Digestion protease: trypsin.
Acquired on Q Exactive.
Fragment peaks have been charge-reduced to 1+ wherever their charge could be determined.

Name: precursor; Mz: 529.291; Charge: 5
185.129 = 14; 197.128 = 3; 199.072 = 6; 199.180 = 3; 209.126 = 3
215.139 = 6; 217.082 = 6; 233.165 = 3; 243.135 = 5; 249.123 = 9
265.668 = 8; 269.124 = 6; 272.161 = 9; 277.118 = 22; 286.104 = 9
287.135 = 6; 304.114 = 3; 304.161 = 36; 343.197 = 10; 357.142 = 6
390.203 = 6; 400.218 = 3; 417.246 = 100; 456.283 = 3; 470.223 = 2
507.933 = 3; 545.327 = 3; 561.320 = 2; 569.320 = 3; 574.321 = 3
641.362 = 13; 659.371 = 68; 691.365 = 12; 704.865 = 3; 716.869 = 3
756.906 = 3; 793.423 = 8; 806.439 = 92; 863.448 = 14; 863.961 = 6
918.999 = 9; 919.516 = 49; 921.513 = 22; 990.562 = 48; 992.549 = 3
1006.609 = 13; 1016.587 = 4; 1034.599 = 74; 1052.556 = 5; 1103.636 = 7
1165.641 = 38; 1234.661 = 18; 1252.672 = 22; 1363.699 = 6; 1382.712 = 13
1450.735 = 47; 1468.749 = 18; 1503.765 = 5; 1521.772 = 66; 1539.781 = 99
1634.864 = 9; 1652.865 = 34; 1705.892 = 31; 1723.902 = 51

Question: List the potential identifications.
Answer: KIGKHELDIMSESAIAIFEIIER (0.99)

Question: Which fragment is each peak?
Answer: 304.161 (y2 +ER) | 417.246 (y3 +I) | 209.126 (y3++) | 265.668 (y4++ +I) | 659.371 (y5 +E) | 806.439 (y6 +F) | 919.516 (y7 +I) | 990.562 (y8 +A) | 1103.636 (y9 +I) | 921.513 (b8) | 1034.599 (b9 +I) | 1165.641 (b10 +M) | 1252.672 (b11 +S) | 691.365 (b12++ +E) | 1468.749 (b13 +S) | 1539.781 (b14 +A) | 1652.865 (b15 +I) | 1723.902 (b16 +A) | 918.999 (b17++ +I) | 1234.661 (b22++) | 287.135 (y2-NH3) | 400.218 (y3-NH3) | 641.362 (y5-H2O) | 1016.587 (b9-H2O) | 574.321 (b10-H2O++) | 1363.699 (b12-H2O) | 1450.735 (b13-H2O) | 1521.772 (b14-H2O) | 1634.864 (b15-H2O) | 1705.892 (b16-H2O) | 1006.609 (a9) | 185.129 (int AI) | 199.072 (int SE-H2O) | 215.139 (int EL-CO) | 217.082 (int SE) | 243.135 (int EL) | 249.123 (int FE-CO) | 272.161 (int SAI) | 277.118 (int FE) | 286.104 (int SES-H2O) | 304.114 (int SES) | 343.197 (int SAIA) | 390.203 (int IFE)

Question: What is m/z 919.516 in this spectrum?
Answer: At m/z 919.516 the ion is y7, which denotes the last 7 residues (IFEIIER), charge 1+.

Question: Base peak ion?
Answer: m/z 417.246 is assigned as y3, that is, the last 3 residues (IER), charge 1+.

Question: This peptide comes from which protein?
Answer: PurE domain-containing protein (NEMVEDRAFT_v1g142804, A7T273), residues 154 to 176.

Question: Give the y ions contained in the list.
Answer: y2, y3, y4, y5, y6, y7, y8 and y9.